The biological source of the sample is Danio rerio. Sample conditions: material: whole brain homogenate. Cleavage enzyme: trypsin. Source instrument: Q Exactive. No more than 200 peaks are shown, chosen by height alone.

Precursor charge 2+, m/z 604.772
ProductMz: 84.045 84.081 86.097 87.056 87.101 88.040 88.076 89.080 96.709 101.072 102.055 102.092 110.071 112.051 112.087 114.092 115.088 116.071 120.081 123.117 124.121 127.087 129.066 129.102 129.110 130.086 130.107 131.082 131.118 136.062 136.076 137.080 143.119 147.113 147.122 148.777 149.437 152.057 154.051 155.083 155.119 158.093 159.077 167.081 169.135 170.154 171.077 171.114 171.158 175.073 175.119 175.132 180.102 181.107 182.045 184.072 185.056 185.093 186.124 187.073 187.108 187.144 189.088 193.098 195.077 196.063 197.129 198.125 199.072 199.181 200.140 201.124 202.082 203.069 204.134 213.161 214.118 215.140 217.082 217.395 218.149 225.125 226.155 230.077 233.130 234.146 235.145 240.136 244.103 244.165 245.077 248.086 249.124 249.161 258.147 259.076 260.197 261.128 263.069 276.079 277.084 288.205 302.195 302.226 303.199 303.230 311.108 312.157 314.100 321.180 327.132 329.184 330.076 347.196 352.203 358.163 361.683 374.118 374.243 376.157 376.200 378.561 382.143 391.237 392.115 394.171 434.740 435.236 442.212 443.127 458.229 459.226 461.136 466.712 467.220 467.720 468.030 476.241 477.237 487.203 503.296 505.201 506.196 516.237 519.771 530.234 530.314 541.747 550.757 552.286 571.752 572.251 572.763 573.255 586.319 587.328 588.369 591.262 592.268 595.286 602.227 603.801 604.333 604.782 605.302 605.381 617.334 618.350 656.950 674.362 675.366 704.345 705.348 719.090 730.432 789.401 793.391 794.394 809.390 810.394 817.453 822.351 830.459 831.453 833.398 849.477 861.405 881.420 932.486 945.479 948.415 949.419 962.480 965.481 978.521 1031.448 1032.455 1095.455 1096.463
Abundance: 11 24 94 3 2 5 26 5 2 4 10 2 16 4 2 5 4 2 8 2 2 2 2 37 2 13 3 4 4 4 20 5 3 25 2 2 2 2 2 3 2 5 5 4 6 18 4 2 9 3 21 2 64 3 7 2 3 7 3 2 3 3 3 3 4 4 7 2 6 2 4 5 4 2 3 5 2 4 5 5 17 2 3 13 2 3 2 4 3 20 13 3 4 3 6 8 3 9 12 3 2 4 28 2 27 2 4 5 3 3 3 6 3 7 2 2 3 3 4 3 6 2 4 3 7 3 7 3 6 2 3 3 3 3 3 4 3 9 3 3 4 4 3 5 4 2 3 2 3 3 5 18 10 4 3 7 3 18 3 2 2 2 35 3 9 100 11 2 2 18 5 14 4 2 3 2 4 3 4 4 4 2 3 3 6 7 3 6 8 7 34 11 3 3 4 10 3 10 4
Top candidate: IM(ox)DEIDEEAK
Chance of being right: 0.99
PTMs: oxidation on M2
Elemental formula: C49H81N11O22S
Theoretical neutral mass: 1207.5278 Da
Matched intensity: 30%
Bonds covered: 9 of 9
From protein: Cytochrome c oxidase assembly factor 3 homolog, mitochondrial (coa3a, A8KB87)
Protein's organism: Danio rerio
Neutral mass: 1207.529 Da
Stretches of unproven order: none
Assignments:
mz,ion
84.05,imm E-H2O
84.08,imm K-NH3
86.10,imm L/I
87.10,imm L/I iso1
88.04,imm D
102.06,imm E
129.10,y1-H2O+
130.09,y1-NH3+
130.11,y1-H2O+ iso1
147.11,y1+
197.13,b2-CH4SO+
200.14,y2-H2O+
201.12,y2-NH3+
218.15,y2+
233.13,a2+
261.13,b2+
312.16,b3-CH4SO+
329.18,y3-H2O+
347.20,y3+
358.16,internal DEI
374.12,internal DEE
376.16,b3+
392.12,internal M(ox)DE
458.23,y4-H2O+
476.24,y4+
487.20,internal EIDE
505.20,b4+
591.26,y5+
592.27,y5+ iso1
704.35,y6+
705.35,y6+ iso1
833.40,y7+
948.42,y8+
949.42,y8+ iso1
1095.46,y9+
1096.46,y9+ iso1